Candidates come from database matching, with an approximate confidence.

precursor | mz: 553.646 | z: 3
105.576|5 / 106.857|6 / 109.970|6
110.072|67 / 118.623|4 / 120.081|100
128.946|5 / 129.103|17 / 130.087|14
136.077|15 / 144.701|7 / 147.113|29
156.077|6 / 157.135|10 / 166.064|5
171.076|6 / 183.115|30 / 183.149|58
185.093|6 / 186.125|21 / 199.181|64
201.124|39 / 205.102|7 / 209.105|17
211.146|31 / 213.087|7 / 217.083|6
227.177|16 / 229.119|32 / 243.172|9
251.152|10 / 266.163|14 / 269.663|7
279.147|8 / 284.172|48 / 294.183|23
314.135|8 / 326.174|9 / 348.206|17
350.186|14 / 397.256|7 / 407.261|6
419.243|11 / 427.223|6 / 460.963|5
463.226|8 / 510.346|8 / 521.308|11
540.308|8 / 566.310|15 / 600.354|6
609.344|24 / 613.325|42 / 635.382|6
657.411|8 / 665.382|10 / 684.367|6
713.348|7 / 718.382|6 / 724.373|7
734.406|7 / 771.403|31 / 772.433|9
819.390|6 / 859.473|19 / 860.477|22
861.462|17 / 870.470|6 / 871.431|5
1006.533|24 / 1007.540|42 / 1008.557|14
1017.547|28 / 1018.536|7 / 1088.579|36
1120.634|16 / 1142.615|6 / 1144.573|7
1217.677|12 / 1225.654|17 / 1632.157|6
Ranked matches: {"ILTDPLFSDFLIHK": "99%"}
Formula: C80H123N17O21
Calculated monoisotopic mass: 1657.9079 Da
Bond coverage: 10 of 13
Source protein: N-acyl-phosphatidylethanolamine-hydrolyzing phospholipase D, mitochondrial (FMP30, Q02883)
Species: Saccharomyces cerevisiae
Observed mass: 1657.916 Da
Fragment matches: imm. F = 120.081, imm. H = 110.072, a2 = 199.181, y2 = 284.172, y1 = 147.113, y8 = 1006.533, y7 = 859.473, y1-H2O = 129.103, b2 = 227.177, y1-NH3 = 130.087, y2-H2O = 266.163, y6 = 772.433, internal DPL = 326.174, internal TDP = 314.135, y5 = 657.411, b5 = 540.308, y4 = 510.346, y3 = 397.256, internal LTDP = 427.223, b6-H2O = 635.382

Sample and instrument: Species: Saccharomyces cerevisiae. The digesting enzyme was trypsin. Spectra were acquired by HCD fragmentation.